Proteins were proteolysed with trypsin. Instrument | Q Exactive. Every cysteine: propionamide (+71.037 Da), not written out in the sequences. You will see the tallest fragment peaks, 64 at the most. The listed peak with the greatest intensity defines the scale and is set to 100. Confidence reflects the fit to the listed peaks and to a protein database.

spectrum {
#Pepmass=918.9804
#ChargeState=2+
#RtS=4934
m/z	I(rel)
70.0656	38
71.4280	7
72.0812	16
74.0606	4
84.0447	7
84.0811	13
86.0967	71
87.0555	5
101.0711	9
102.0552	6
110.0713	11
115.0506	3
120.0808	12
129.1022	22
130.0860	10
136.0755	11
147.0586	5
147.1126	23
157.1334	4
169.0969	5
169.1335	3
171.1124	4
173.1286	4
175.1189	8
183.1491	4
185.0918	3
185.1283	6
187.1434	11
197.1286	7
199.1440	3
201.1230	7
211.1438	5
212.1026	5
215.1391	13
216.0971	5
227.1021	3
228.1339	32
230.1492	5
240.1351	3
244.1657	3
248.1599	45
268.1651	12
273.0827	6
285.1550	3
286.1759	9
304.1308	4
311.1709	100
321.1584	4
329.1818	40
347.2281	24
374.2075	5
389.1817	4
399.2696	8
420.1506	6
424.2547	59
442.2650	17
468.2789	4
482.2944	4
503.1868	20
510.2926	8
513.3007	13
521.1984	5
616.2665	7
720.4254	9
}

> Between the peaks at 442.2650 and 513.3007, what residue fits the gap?
With a residue mass of 71.0371, alanine (A) matches the gap of 71.0357.

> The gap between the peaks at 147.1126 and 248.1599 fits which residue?
Gap 101.0473: threonine (T), residue mass 101.0477.

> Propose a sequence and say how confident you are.
[Carbamyl]-AITIASQTNCPLYVTK
How sure: probable

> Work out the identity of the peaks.
147.1126 = y1+ +K | 248.1599 = y2+ +T | 347.2281 = y3+ +V | 510.2926 = y4+ +Y | 720.4254 = y6+ +PL | 115.0506 = b1+ +[Carbamyl]-A | 228.1339 = b2+ +I | 329.1818 = b3+ +T | 442.2650 = b4+ +I | 513.3007 = b5+ +A | 129.1022 = y1-H2O+ | 130.0860 = y1-NH3+ | 230.1492 = y2-H2O+ | 311.1709 = b3-H2O+ | 424.2547 = b4-H2O+ | 87.0555 = a1+ | 157.1334 = int. IA-CO | 173.1286 = int. VT-CO | 183.1491 = int. PL-CO | 185.1283 = int. IA | 187.1434 = int. IT-CO | 197.1286 = int. IT-H2O | 201.1230 = int. VT | 211.1438 = int. PL | 215.1391 = int. IT | 216.0971 = int. SQ | 268.1651 = int. TIA-H2O | 286.1759 = int. TIA | 374.2075 = int. PLY | 70.0656 = imm. P | 72.0812 = imm. V | 74.0606 = imm. T | 84.0447 = imm. Q-NH3 | 84.0811 = imm. K-NH3 | 86.0967 = imm. L/I | 101.0711 = imm. Q | 136.0755 = imm. Y